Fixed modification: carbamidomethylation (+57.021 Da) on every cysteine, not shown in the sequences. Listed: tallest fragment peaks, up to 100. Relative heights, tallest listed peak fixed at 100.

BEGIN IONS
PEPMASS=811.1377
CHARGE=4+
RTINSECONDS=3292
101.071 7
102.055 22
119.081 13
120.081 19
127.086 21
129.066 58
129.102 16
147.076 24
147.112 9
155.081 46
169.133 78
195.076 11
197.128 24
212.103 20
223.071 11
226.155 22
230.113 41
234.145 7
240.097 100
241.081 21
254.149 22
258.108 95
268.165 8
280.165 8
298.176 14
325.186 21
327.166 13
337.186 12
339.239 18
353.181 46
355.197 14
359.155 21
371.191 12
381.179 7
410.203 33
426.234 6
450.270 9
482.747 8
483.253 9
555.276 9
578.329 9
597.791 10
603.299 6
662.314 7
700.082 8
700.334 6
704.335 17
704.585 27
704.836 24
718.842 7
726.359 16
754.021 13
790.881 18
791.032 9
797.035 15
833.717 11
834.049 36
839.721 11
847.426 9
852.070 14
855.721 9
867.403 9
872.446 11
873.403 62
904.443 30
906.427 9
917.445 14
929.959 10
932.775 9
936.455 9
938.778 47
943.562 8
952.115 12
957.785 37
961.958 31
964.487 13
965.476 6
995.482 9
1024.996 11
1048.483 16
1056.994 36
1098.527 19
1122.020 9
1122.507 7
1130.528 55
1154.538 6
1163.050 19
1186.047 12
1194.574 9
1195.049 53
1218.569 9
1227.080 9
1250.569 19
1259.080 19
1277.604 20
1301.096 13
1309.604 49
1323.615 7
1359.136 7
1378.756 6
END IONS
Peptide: EQLGPVTQEFW(+3.99)DNLEKETEGLRQEM(+15.99)SK - 90%
Modifications: oxidation to kynurenine on W11 and oxidation on M25
Chemical formula: C138H217N37O51S
Calculated mass: 3240.5245 Da
Precursor error: -0.9 ppm
Intensity explained: 74%
Bonds covered: 20 of 26
Protein: Apolipoprotein A-I (APOA1, P02647)
Residues: 86-112
Protein's organism: Homo sapiens
Fragment annotation: 147.112 y1, 234.145 y2, 381.179 y3, 964.487 y8, 482.747 y8(2+), 1194.574 y10, 597.791 y10(2+), 1323.615 y11, 662.314 y11(2+), 726.359 y12(2+), 790.881 y13(2+), 847.426 y14(2+), 904.443 y15(2+), 603.299 y15(3+), 961.958 y16(2+), 1056.994 y17(2+), 1130.528 y18(2+), 754.021 y18(3+), 1195.049 y19(2+), 797.035 y19(3+), 1259.080 y20(2+), 839.721 y20(3+), 1309.604 y21(2+), 873.403 y21(3+), 1359.136 y22(2+), 906.427 y22(3+), 938.778 y23(3+), 957.785 y24(3+), 995.482 y25(3+), 258.108 b2, 371.191 b3, 129.102 y1-H2O, 872.446 y15-CH4SO(2+), 929.959 y16-CH4SO(2+), 1024.996 y17-CH4SO(2+), 1048.483 y17-NH3(2+), 1098.527 y18-CH4SO(2+), 1122.020 y18-NH3(2+), 1163.050 y19-CH4SO(2+), 1186.047 y19-H2O(2+), 1227.080 y20-CH4SO(2+), 1250.569 y20-NH3(2+), 1277.604 y21-CH4SO(2+), 1301.096 y21-NH3(2+), 240.097 b2-H2O, 241.081 b2-NH3, 353.181 b3-H2O, 410.203 b4-H2O, 102.055 a1, 230.113 a2, 127.086 internal GP-CO, 155.081 internal GP, 169.133 internal PV-CO, 197.128 internal PV, 254.149 internal GPV, 268.165 internal LGP, 280.165 internal PVT-H2O, 298.176 internal PVT, 355.197 internal GPVT, 359.155 internal TQE, 426.234 internal PVTQ, 555.276 internal PVTQE, 101.071 Imm-Q, 120.081 Imm-F, 483.253 y8(2+) iso1

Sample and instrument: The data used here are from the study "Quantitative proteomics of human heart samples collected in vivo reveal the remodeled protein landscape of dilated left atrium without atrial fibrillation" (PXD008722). The sample was obtained from Homo sapiens. Conditions of this sample: material: right atrium biopsy; clinical group: mitral valve regurgitation; fraction: 2. The digestion used trypsin. Tandem mass spectra were obtained on Q Exactive by means of HCD fragmentation.